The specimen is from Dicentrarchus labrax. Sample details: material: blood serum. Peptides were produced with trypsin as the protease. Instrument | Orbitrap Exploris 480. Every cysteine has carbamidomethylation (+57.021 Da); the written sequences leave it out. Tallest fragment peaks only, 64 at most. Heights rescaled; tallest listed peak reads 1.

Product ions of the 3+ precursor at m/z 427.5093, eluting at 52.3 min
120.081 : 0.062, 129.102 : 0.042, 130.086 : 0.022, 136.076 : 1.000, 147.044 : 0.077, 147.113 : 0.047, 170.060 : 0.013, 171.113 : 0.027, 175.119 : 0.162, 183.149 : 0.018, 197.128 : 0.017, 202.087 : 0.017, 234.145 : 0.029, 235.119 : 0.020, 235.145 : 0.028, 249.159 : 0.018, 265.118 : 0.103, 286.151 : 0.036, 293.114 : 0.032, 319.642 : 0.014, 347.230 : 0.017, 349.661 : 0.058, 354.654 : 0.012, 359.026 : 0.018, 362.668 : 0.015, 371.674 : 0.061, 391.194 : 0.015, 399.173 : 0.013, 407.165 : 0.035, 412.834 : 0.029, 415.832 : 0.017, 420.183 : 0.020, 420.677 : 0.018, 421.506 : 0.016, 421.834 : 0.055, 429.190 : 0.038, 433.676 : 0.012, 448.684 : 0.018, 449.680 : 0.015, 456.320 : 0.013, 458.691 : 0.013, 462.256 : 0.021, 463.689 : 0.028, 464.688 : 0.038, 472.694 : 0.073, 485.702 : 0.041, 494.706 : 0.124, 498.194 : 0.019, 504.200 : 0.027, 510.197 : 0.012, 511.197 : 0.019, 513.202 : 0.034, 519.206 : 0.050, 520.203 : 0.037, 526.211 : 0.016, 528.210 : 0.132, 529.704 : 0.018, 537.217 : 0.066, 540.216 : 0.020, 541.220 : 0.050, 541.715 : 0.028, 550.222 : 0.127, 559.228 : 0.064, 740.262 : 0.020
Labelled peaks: 136.076 is imm. Y | 175.119 is y_1 | 265.118 is a_2 | 286.151 is y_2-H2O | 293.114 is b_2 | 391.194 is y_3 | 420.183 is y_7-H2O^2+ | 420.677 is y_7-NH3^2+ | 421.506 is precursor-H2O^3+ | 421.834 is precursor-NH3^3+ | 429.190 is y_7^2+ | 485.702 is y_8-H2O^2+ | 494.706 is y_8^2+ | 550.222 is y_9-H2O^2+ | 559.228 is y_9^2+
Match: YEMDTVLSER and a calcium ion in place of two protons (+37.947 Da), position not fixed by the fragments, highly likely, 90%
From protein: NTR domain-containing protein (A0A8C4F0G1) | Protein's organism: Dicentrarchus labrax